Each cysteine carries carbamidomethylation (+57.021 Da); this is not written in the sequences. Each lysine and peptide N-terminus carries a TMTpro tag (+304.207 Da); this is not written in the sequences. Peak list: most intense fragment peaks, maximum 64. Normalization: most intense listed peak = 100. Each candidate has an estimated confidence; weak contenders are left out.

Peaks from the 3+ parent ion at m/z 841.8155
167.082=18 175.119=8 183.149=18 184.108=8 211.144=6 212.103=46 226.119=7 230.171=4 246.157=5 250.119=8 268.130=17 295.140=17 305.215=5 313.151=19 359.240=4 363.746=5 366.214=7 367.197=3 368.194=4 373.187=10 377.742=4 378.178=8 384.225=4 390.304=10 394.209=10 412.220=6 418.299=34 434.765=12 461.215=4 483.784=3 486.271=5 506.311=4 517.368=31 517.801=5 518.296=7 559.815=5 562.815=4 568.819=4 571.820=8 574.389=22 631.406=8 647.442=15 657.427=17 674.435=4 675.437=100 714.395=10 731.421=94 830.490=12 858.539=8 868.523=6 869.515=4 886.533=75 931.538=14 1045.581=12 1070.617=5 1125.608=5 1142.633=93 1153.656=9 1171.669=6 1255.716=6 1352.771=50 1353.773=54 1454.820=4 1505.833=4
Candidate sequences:
1. LVGTPNPSTPLPNTVPQFIAR - 99%
Chemical formula: C109[13C]7H188N28[15N]2O32 | Calculated mass: 2522.4181 Da | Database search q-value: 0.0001 | Source protein: RNA-binding protein with multiple splicing (Rbpms, Q9WVB0) | Position in protein: 110-130 | Observed mass: 2522.425 Da | Order taken from the database: P5-N6, P7-S8, P16-Q17
What each peak is:
167.082=18 [?] 175.119=8 [y1] 183.149=18 [int. PL-28] 184.108=8 [int. PN-28] 211.144=6 [int. PL] 212.103=46 [int. PN] 226.119=7 [int. PQ] 230.171=4 [?] 246.157=5 [y2] 250.119=8 [?] 268.130=17 [?] 295.140=17 [int. TPN-18] 305.215=5 [whole tag] 313.151=19 [int. TPN] 359.240=4 [y3] 363.746=5 [?] 366.214=7 [y6^2] 367.197=3 [?] 368.194=4 [?] 373.187=10 [int. PQF] 377.742=4 [?] 378.178=8 [?] 384.225=4 [?] 390.304=10 [a1] 394.209=10 [?] 412.220=6 [int. PNTV] 418.299=34 [b1] 434.765=12 [?] 461.215=4 [?] 483.784=3 [?] 486.271=5 [int. PQFI] 506.311=4 [y4] 517.368=31 [b2] 517.801=5 [?] 518.296=7 [?] 559.815=5 [?] 562.815=4 [y10-18^2] 568.819=4 [?] 571.820=8 [y10^2] 574.389=22 [b3] 631.406=8 [?] 647.442=15 [a4] 657.427=17 [b4-18] 674.435=4 [?] 675.437=100 [b4] 714.395=10 [y6-17] 731.421=94 [y6] 830.490=12 [y7] 858.539=8 [a6] 868.523=6 [b6-18] 869.515=4 [?] 886.533=75 [b6] 931.538=14 [y8] 1045.581=12 [y9] 1070.617=5 [b8] 1125.608=5 [y10-17] 1142.633=93 [y10] 1153.656=9 [b9-18] 1171.669=6 [b9] 1255.716=6 [y11] 1352.771=50 [y12] 1353.773=54 [y12 M+1] 1454.820=4 [?] 1505.833=4 [?]

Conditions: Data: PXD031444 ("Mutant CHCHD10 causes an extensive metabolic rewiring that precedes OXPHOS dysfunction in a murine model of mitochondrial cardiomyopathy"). Organism of origin: Mus musculus. Recorded for this sample: material: heart. Cleaved with trypsin. Spectra from Orbitrap Fusion Lumos, fragmentation method HCD.